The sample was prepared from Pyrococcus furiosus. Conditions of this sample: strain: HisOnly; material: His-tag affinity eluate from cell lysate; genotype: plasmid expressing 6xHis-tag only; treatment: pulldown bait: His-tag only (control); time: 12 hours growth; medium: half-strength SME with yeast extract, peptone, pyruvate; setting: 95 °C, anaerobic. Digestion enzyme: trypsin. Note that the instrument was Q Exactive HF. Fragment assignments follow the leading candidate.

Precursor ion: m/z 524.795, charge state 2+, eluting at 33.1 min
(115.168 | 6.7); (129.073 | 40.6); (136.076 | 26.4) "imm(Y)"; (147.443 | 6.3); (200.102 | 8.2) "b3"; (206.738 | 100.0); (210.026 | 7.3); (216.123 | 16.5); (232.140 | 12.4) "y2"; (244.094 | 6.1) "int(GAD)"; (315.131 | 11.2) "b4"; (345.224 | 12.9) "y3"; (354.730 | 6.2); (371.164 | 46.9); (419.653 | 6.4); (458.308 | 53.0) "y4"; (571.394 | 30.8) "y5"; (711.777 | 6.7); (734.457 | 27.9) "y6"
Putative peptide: AGADYIIIGR
Estimated confidence: 99%
PTMs: none | Elemental formula: C47H77N13O14 | Bond coverage: 6 of 9 | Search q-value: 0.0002 | Taxon: Pyrococcus furiosus | Precursor neutral mass: 1047.575 Da | Residues the ladder does not order: A1-A3, G9-R10